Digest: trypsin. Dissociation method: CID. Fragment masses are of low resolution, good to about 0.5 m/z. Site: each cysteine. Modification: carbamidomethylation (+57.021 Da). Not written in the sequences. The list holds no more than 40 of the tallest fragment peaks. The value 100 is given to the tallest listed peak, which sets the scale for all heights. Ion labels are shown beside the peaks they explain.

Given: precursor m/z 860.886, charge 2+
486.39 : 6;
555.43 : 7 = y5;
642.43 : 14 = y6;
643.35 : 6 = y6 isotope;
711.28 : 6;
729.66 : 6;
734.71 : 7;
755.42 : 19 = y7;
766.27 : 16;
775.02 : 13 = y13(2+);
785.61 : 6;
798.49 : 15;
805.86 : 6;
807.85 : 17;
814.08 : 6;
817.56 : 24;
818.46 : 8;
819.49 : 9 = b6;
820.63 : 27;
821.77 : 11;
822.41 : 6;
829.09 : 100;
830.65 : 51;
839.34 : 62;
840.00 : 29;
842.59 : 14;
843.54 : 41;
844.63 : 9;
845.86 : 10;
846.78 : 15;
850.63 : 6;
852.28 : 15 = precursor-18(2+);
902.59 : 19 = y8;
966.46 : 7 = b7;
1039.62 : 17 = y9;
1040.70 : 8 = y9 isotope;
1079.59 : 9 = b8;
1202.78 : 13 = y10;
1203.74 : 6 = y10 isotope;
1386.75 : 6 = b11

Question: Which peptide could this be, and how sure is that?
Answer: [+43.0058]-EQAM[+15.9949]YHFLSGYTSK (high)